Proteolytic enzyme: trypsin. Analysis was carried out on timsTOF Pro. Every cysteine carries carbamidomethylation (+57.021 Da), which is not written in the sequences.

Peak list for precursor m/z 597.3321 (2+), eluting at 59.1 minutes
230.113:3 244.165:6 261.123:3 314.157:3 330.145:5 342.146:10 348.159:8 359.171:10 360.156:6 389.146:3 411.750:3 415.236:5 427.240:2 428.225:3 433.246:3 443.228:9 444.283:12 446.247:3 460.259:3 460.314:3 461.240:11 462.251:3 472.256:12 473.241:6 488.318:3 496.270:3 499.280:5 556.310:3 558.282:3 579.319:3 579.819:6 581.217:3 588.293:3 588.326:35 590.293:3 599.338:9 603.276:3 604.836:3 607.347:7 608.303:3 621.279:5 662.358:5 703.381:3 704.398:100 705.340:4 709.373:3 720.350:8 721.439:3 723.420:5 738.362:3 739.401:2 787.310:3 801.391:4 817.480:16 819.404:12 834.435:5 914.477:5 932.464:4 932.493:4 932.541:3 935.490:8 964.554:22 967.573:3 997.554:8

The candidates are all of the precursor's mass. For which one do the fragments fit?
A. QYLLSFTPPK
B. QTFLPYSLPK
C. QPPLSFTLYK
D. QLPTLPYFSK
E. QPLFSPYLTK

Final answer: B, QTFLPYSLPK.

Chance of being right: 99%
Ions assigned:
244.165 → y2
444.283 → y4
607.347 → y5
704.398 → y6
817.480 → y7
964.554 → y8
230.113 → b2
359.171 → b3-H2O
360.156 → b3-NH3
472.256 → b4-H2O
473.241 → b4-NH3
819.404 → b7-H2O
932.493 → b8-H2O
588.326 → p-H2O++
261.123 → int(PY)
461.240 → int(LPYS)